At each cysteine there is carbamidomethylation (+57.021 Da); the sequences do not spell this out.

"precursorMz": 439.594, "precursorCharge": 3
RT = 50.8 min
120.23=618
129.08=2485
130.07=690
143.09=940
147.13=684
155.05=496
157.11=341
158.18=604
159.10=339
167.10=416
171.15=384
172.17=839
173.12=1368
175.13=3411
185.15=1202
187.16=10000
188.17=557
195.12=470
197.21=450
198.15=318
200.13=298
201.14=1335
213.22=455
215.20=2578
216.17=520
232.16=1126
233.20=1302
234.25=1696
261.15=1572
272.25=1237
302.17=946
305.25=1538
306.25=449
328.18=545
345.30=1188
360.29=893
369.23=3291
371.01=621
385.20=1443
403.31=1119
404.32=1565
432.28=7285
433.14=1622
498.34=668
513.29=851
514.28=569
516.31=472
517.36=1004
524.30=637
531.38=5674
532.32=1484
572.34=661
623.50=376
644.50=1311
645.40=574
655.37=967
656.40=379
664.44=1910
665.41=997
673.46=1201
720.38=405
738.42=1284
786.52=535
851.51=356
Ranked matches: {"AAKPGFTLVSLGR": "almost certain, 99%"}
Modifications: none; Intensity explained: 42%; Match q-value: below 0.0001; Protein's organism: Mycolicibacterium smegmatis; Stretches of unproven order: K3-G5
Annotation: 175.13 = y1 | 232.16 = y2 | 345.30 = y3 | 173.12 = y3++ | 432.28 = y4 | 531.38 = y5 | 644.50 = y6 | 623.50 = y12++ | 143.09 = b2 | 213.22 = b5++ | 572.34 = b6 | 673.46 = b7 | 786.52 = b8 | 157.11 = y1-H2O | 158.18 = y1-NH3 | 215.20 = y2-NH3 | 513.29 = y5-H2O | 655.37 = b7-H2O | 120.23 = imm. F | 433.14 = y4 iso1 | 532.32 = y5 iso1 | 645.40 = y6 iso1

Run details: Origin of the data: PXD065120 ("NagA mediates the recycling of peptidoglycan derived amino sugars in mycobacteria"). The sample under study is from Mycolicibacterium smegmatis. Conditions of this sample: material: whole cells; medium: Middlebrook 7H9; time: mid-exponential phase (OD600 0.8); genotype: wild type. Proteolytic enzyme: trypsin. Which instrument? Orbitrap Fusion. The fragment scans are low resolution (about ±0.5 m/z).